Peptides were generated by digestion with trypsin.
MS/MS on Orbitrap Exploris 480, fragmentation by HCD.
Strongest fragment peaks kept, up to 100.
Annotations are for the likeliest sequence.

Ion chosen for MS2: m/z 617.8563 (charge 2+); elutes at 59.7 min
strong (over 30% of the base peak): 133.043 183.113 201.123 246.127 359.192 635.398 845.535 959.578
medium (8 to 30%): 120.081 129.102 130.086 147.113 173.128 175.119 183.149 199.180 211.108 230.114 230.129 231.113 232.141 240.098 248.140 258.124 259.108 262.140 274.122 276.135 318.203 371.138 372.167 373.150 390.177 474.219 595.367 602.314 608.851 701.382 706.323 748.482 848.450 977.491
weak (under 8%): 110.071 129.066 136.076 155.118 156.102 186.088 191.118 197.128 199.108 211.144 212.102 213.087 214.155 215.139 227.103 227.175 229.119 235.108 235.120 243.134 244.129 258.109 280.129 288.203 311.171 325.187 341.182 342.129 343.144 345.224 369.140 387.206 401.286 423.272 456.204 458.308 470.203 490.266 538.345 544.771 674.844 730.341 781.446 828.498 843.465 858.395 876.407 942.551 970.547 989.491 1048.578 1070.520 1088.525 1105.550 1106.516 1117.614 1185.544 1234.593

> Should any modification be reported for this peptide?
No, nothing to report.

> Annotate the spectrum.
y1 +R (175.119); y2 +I (288.203); y3 +L (401.286); y4 +H (538.345); y5 +P (635.398); y5++ (318.203); y6 +L (748.482); y7 +P (845.535); y7++ (423.272); y8 +N (959.578); b2 +QF (276.135); b3 +N (390.177); y8-NH3 (942.551); b2-H2O (258.124); b2-NH3 (259.108); b3-H2O (372.167); b3-NH3 (373.150); b4-NH3 (470.203); a2 (248.140); precursor-H2O++ (608.851); NPL internal (325.187); H immonium (110.071); F immonium (120.081)

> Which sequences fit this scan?
QFNPLPHLIR
Match probability: 0.99
Likely interfering peptide: EVC[+57.0215]LLEQEFVKDPDK, 3+, precursor 616.97. Ions: y1 (147.113); b2 (229.119); y2 (262.140); y3 (359.192); y4 (474.219); y5 (602.314); y6 (701.382); y7 (848.450); y8 (977.491); y9 (1105.550); y10 (1234.593)